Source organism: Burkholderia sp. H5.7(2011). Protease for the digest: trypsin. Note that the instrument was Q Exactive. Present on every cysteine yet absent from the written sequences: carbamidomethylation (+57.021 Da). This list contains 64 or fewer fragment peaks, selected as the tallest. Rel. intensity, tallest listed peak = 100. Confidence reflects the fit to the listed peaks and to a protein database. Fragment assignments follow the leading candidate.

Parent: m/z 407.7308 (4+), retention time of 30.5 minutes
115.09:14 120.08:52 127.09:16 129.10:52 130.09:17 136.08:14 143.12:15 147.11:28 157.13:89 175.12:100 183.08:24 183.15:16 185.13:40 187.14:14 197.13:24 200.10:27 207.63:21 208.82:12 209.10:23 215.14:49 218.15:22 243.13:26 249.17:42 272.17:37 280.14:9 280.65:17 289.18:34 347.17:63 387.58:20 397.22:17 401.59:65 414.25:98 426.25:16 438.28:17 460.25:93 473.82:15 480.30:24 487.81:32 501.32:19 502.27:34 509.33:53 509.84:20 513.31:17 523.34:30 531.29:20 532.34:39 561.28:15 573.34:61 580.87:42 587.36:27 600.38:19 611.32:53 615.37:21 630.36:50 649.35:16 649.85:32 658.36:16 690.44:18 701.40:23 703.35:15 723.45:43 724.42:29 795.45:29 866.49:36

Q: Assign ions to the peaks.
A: {"147.11": "y1", "218.15": "y2", "289.18": "y3", "426.25": "y4", "611.32": "y6", "795.45": "y8", "866.49": "y9", "502.27": "y10^2", "658.36": "y13^2", "185.13": "b2", "129.10": "y1-H2O", "130.09": "y1-NH3", "649.85": "y13-NH3^2", "157.13": "a2", "280.14": "int. AHA"}

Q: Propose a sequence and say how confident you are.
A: LAQQLAHAALGQHAAK (prob. 99%)

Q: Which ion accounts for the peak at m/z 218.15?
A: m/z 218.15 is assigned as y2, that is, the last 2 residues (AK), charge 1+.